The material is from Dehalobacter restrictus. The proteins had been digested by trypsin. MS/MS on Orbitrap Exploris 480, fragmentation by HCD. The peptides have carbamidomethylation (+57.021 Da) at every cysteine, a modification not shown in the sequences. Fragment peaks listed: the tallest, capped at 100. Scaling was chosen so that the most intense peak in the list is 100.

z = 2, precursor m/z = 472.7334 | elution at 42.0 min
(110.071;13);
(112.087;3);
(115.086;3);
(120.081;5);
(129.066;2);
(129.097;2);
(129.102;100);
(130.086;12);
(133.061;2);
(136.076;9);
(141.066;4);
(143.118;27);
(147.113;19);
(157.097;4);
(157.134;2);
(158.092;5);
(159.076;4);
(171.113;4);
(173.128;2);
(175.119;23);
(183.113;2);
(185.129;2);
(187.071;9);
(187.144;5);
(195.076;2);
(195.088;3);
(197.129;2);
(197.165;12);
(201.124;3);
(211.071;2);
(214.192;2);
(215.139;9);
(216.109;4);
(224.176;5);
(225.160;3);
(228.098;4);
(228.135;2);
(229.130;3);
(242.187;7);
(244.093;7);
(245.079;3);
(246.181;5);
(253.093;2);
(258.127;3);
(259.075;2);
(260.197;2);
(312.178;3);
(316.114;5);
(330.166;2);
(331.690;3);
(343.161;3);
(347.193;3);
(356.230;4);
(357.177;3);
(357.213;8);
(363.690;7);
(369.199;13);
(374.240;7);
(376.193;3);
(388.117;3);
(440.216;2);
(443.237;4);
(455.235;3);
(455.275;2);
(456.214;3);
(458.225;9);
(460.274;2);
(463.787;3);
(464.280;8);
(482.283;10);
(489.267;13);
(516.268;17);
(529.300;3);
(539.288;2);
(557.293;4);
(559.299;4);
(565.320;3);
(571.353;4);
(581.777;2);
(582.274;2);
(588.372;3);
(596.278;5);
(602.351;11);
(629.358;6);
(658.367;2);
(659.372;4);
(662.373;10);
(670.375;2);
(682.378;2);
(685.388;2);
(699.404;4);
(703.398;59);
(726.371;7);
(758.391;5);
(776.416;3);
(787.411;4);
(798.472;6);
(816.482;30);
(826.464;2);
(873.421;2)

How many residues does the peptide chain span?
8 residues long.

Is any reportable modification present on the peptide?
Negative.

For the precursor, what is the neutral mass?
Take the m/z, subtract 1.00728, multiply what remains by 2, and you get 943.452 Da.

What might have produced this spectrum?
1. ADEIFGHR (99%)

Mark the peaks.
| m/z | ion |
|---|---|
| 110.071 | imm(H) |
| 112.087 | imm(R-NH3) |
| 120.081 | imm(F) |
| 158.092 | y1-NH3 |
| 159.076 | a2 |
| 175.119 | y1 |
| 187.071 | b2 |
| 312.178 | y2 |
| 316.114 | b3 |
| 369.199 | y3 |
| 516.268 | y4 |
| 629.358 | y5 |
| 758.391 | y6 |
| 873.421 | y7 |
Probable second peptide in the scan: KLTIDQVK, 2+, precursor 472.79. Ions: y1 147.113, b2 242.187, y2 246.181, y3 374.240, y4 489.267, y5 602.351, b6 699.404, y6 703.398, b7 798.472, y7 816.482